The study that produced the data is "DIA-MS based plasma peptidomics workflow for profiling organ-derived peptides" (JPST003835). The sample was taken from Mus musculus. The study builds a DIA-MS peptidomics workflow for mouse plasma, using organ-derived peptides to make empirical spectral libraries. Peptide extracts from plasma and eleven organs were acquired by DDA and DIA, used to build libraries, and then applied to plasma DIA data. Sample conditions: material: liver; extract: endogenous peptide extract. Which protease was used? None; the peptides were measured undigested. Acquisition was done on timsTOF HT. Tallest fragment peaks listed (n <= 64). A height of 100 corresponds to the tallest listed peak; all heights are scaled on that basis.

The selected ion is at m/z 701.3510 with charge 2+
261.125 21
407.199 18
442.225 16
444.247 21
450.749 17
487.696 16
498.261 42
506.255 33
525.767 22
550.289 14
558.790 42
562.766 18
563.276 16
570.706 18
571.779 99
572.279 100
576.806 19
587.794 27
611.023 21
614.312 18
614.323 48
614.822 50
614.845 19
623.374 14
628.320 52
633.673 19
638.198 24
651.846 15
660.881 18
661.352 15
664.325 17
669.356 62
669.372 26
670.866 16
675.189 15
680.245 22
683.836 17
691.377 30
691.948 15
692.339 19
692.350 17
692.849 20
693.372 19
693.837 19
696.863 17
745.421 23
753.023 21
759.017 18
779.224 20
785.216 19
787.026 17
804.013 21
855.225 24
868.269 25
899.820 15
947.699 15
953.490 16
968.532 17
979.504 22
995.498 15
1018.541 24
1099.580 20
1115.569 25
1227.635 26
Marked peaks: y(3) at 407.199 | y(9) at 1115.569 | y(10)(2+) at 614.822 | b(8)(2+) at 498.261 | b(9)(2+) at 571.779 | b(10)(2+) at 628.320 | b(9)-H2O(2+) at 562.766 | p-CH4SO(2+) at 669.356 | p-H2O(2+) at 692.350 | p-NH3(2+) at 692.849 | b(9)(2+) isotope at 572.279
Call: [+42.0106]-MLHLRSSQM[+15.9949]LQ (75%); alternatively [+42.0106]-M[+15.9949]LHLRSSQMLQ (20%)
Same sequence; the site is what is uncertain.
Protein: Glycine N-acyltransferase-like protein (Gm4952, Q5FW57)
Residues: 1-11
Neutral mass: 1400.687 Da